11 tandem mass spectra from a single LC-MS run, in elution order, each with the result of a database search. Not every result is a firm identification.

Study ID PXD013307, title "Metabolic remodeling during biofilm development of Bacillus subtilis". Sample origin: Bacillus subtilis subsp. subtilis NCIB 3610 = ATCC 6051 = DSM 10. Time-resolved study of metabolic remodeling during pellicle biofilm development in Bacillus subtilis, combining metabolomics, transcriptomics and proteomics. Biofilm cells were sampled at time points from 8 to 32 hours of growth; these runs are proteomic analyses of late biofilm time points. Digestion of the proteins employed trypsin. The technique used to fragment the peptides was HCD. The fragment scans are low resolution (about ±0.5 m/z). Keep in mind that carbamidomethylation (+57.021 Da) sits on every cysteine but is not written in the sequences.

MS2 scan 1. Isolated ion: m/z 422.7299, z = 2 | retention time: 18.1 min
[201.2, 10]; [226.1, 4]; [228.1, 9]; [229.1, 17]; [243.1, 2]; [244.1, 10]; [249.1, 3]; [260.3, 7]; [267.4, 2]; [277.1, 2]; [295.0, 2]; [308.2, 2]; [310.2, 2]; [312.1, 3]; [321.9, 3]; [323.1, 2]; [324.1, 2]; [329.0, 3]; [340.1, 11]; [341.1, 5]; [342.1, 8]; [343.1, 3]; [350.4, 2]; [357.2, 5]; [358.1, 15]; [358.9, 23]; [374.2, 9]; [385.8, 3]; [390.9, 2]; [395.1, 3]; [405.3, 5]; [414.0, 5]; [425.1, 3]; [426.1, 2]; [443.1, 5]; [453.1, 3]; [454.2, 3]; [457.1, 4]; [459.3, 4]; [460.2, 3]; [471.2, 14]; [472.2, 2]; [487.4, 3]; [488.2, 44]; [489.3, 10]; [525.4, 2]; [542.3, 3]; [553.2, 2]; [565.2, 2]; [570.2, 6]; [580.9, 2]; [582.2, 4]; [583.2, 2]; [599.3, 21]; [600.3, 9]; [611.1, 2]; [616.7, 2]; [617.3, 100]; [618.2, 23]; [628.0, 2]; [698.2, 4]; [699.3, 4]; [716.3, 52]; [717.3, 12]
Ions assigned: {"260.3": "y2 +LK", "374.2": "y3 +N", "488.2": "y4 +N", "617.3": "y5 +E", "716.3": "y6 +V", "358.9": "y6²⁺", "228.1": "b3 +GAV", "471.2": "b5 +EN", "599.3": "y5-H2O", "453.1": "b5-H2O", "454.2": "b5-NH3", "472.2": "b5+i", "489.3": "y4+i", "618.2": "y5+i", "717.3": "y6+i"}
Top hit: GAVENNLK - 95%
Protein: Probable spore germination lipoprotein YhcN (yhcN, P54598) | Observed mass: 843.445 Da

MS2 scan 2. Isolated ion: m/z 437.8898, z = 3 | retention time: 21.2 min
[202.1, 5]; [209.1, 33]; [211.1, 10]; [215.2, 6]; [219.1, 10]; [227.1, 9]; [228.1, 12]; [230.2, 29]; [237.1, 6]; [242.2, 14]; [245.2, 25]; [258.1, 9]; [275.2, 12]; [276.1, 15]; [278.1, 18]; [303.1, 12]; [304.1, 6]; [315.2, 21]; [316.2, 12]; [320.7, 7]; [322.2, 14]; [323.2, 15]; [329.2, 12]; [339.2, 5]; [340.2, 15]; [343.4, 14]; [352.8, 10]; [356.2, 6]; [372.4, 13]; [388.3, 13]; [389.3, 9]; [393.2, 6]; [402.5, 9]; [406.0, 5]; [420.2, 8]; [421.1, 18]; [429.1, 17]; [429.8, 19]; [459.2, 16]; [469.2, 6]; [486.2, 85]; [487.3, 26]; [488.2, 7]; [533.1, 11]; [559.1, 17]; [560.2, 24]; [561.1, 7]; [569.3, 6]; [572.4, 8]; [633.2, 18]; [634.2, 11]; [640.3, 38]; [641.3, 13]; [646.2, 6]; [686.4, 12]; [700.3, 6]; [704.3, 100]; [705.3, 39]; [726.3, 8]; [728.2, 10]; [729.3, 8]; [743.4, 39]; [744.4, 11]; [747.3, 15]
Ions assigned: -
Top hit: no reliable match
Observed mass: 1310.648 Da

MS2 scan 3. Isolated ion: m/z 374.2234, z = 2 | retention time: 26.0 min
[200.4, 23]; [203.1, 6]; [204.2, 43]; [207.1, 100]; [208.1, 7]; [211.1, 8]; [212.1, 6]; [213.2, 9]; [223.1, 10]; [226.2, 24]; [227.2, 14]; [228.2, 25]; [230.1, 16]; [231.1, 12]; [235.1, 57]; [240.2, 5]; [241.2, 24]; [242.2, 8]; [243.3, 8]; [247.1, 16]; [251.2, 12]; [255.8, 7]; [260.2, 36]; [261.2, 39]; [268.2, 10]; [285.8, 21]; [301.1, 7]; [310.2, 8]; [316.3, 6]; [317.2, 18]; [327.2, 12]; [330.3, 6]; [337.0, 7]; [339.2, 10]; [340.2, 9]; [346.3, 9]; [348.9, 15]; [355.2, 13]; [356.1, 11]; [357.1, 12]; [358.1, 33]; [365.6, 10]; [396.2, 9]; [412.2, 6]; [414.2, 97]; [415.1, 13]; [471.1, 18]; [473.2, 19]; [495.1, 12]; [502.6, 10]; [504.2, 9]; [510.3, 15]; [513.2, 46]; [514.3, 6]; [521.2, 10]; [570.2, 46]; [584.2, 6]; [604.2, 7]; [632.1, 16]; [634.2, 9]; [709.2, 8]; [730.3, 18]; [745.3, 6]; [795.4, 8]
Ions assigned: {"204.2": "y2 +GK", "317.2": "y3 +I", "414.2": "y4 +P", "513.2": "y5 +V", "235.1": "b2 +AY", "207.1": "a2", "415.1": "y4+i", "514.3": "y5+i"}
Top hit: AYVPIGK - 85% / none of these - 15%
Observed mass: 746.432 Da

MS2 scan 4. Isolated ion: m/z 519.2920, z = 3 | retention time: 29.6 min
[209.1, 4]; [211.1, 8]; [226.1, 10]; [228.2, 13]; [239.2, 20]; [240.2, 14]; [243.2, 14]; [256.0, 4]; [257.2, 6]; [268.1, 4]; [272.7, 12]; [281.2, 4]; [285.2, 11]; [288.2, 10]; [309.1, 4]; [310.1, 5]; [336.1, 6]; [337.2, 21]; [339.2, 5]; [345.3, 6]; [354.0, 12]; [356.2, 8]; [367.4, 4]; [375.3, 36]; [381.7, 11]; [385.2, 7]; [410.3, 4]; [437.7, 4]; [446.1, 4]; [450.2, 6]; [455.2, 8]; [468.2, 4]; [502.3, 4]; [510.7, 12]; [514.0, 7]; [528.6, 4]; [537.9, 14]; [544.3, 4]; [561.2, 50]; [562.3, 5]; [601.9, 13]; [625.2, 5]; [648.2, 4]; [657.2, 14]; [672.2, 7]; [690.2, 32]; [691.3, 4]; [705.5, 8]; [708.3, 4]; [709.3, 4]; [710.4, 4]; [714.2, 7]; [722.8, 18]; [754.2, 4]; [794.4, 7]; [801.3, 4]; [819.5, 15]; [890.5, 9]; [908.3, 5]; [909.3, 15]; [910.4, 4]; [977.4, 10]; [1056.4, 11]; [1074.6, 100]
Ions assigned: -
Top hit: not identified
Observed mass: 1554.854 Da

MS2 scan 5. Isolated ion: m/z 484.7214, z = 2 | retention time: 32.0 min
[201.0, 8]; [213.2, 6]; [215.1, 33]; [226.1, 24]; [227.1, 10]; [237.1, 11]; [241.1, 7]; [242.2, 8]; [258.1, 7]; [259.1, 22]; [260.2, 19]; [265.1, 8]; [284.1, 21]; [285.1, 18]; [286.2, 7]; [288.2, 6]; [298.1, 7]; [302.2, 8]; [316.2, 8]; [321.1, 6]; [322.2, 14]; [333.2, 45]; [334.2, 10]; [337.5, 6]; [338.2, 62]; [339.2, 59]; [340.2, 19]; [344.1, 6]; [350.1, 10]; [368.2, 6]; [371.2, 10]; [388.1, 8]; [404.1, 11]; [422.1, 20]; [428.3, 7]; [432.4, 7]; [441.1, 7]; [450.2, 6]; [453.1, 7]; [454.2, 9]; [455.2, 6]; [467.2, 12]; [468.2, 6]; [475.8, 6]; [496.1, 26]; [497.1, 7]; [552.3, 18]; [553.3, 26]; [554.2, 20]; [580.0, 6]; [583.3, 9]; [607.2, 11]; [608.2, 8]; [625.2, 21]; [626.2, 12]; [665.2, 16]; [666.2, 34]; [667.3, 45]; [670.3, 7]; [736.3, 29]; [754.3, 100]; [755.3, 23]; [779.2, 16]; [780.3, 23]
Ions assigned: {"333.2": "y2 +WK", "496.1": "y3 +Y", "625.2": "y4 +E", "754.3": "y5 +E", "215.1": "b2 +DV", "344.1": "b3 +E", "607.2": "y4-H2O", "736.3": "y5-H2O", "316.2": "a3 or y2-NH3", "475.8": "p-H2O²⁺", "497.1": "y3+i", "755.3": "y5+i"}
Top hit: DVEEYWK - 70% / none of these - 30%
Observed mass: 967.428 Da

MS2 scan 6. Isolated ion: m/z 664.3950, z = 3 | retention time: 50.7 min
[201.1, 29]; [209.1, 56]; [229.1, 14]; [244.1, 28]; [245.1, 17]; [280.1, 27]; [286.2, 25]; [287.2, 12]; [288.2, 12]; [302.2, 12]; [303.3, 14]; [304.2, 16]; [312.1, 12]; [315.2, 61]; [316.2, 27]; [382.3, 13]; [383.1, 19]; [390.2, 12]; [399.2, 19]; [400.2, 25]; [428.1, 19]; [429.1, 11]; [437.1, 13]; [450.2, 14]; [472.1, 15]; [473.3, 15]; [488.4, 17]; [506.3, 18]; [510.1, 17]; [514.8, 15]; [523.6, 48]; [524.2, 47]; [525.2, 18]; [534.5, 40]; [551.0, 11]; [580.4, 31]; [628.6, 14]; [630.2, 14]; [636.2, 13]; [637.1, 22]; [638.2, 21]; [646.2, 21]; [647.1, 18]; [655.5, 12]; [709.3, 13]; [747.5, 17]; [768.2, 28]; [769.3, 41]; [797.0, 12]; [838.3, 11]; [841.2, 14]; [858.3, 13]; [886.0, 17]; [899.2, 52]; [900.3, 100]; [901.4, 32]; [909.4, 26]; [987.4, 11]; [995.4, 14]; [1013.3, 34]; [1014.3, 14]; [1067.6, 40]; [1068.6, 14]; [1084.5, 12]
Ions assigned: {"303.3": "y2 +KR", "390.2": "y3 +S", "1067.6": "y9", "534.5": "y9²⁺", "747.5": "y15²⁺", "797.0": "y16²⁺ +V", "286.2": "b3 +TAL", "399.2": "b4 +L", "551.0": "b13-H2O²⁺", "1068.6": "y9+i"}
Top hit: TALLVGGGVGVPPLQELSKR - 80% / none of these - 20%
Observed mass: 1990.163 Da

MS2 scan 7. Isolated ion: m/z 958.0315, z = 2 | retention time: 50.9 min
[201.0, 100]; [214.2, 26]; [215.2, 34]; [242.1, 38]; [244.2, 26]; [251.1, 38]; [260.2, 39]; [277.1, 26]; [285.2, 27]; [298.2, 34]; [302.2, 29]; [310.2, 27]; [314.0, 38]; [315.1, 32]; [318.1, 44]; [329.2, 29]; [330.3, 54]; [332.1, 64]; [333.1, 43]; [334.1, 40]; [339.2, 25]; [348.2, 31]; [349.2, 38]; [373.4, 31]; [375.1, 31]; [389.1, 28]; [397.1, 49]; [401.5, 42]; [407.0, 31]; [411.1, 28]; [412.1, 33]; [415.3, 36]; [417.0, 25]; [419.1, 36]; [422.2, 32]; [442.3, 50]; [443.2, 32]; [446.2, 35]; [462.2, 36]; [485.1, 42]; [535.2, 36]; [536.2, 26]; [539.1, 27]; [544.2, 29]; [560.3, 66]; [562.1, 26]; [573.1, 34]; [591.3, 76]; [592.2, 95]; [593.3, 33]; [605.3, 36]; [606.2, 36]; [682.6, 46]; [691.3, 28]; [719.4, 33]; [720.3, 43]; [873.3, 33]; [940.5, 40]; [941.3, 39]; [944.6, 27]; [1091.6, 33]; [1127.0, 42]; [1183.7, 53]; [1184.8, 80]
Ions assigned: -
Top hit: unknown
Observed mass: 1914.048 Da

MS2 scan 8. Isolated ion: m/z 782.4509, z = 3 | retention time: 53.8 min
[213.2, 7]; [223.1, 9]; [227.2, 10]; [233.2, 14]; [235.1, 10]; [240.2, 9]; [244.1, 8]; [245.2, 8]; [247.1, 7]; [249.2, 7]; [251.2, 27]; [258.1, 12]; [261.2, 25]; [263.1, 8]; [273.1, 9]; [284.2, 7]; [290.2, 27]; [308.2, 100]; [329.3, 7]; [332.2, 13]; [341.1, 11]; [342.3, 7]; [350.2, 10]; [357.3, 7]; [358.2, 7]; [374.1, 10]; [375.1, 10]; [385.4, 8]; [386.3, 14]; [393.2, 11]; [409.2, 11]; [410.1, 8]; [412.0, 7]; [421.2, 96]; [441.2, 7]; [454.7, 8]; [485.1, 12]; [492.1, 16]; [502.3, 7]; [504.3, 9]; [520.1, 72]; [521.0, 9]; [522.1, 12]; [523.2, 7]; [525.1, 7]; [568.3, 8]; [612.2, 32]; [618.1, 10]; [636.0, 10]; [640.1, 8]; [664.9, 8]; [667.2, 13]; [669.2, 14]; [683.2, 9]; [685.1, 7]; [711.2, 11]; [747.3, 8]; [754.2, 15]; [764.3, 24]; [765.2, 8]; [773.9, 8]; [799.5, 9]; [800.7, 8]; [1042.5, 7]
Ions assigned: -
Top hit: unassigned
Observed mass: 2344.331 Da

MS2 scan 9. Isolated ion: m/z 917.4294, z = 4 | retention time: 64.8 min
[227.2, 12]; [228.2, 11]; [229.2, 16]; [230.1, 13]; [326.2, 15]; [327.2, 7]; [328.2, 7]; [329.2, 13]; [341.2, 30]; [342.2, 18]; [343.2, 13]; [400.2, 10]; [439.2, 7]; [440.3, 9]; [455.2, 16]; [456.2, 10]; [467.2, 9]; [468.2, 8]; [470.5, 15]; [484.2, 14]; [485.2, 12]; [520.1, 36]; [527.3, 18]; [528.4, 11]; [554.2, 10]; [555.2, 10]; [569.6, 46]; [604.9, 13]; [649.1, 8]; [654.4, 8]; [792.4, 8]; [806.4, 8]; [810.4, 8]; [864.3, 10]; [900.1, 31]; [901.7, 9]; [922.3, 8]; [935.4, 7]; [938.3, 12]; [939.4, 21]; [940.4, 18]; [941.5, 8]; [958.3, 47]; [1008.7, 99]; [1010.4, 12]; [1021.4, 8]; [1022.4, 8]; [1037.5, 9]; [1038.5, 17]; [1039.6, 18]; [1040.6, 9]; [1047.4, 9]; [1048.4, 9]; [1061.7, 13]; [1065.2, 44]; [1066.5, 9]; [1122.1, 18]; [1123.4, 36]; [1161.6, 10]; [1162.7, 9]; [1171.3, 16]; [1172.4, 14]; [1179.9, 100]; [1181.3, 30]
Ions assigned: -
Top hit: not identified
Observed mass: 3665.688 Da

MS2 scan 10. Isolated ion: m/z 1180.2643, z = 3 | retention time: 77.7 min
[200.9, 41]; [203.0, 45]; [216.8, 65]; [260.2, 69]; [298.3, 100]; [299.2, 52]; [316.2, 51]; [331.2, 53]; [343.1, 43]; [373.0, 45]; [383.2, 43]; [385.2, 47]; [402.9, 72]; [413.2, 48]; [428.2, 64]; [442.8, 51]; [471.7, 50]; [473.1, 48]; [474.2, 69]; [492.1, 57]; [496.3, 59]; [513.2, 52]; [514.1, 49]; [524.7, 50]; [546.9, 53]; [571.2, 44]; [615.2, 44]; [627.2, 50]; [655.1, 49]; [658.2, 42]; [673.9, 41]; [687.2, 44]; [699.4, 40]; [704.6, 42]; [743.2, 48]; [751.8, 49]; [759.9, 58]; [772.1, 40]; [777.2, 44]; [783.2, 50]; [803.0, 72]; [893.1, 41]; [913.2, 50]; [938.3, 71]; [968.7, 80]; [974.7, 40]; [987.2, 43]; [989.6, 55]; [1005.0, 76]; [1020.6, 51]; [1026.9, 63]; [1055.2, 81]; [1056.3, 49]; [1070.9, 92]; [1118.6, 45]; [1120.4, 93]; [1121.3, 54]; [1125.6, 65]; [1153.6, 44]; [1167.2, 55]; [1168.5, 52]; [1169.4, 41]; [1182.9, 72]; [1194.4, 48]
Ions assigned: -
Top hit: unassigned
Observed mass: 3537.771 Da

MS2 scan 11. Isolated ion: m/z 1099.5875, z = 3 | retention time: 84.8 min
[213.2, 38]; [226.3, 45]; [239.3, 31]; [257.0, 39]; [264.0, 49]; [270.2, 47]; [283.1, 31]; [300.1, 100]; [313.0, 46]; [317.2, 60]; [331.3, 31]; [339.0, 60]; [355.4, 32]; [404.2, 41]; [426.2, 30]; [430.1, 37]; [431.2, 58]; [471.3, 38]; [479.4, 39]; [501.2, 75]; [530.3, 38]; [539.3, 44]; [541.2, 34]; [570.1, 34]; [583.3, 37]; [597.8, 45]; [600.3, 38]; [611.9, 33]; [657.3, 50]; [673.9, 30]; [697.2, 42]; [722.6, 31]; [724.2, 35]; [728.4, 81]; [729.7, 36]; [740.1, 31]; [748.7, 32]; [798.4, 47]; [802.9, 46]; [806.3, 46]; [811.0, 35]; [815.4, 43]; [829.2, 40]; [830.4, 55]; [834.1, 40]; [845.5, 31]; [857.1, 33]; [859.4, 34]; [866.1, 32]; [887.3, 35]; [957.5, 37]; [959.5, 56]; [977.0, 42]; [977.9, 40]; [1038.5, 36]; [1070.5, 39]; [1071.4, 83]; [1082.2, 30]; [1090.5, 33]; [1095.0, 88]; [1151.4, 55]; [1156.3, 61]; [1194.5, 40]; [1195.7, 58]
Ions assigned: {"317.2": "y3 +GLK", "600.3": "y6 +VAL", "657.3": "y7 +G", "728.4": "y8 +A", "957.5": "y10 +QT", "1070.5": "y11 +I", "1071.4": "y21²⁺", "300.1": "b3 +GNQ", "431.2": "b4 +M"}
Top hit: GNQMPDDVNALSPQIIIGAQYIQTAGVALGLK with an M+1 precursor - 90%
Observed mass: 3295.741 Da (M+1 peak)